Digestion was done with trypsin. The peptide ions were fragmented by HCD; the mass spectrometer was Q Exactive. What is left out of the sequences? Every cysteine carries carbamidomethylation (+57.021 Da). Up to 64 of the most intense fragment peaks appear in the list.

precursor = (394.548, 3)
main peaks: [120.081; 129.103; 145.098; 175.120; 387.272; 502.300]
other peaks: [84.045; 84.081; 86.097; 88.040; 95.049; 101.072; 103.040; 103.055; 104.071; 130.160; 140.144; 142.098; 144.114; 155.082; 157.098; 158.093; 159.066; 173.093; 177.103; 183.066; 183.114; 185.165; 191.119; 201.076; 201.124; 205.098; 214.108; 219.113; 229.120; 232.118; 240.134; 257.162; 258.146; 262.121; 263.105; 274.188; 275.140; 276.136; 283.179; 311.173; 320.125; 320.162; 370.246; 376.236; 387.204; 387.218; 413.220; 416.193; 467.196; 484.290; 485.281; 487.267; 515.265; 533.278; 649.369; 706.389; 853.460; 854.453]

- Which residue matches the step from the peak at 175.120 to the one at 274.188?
  Taking the difference yields 99.068, in agreement with valine (V), residue mass 99.068.

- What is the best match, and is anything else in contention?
  GVTAFGFDLVR (almost certain, 99%)

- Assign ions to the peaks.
  86.097: L/I immonium
88.040: D immonium
120.081: F immonium
129.103: a2
145.098: internal TA-CO
155.082: internal TA-H2O
157.098: b2
158.093: y1-NH3
173.093: internal TA
175.120: y1
177.103: internal FG-CO
183.114: internal VT-H2O
191.119: internal AF-CO
201.124: internal VT
205.098: internal FG
219.113: internal AF
229.120: internal DL
240.134: b3-H2O
257.162: y2-NH3
258.146: b3
263.105: internal FD
274.188: y2
276.136: internal AFG
311.173: b4-H2O
320.125: internal GFD
320.162: internal TAF
370.246: y3-NH3
387.272: y3
467.196: internal FGFD
484.290: y4-H2O
502.300: y4
515.265: b6-H2O
533.278: b6
649.369: y5
706.389: y6
853.460: y7

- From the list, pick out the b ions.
  b2, b3 and b6.

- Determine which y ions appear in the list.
  y1, y2, y3, y4, y5, y6 and y7.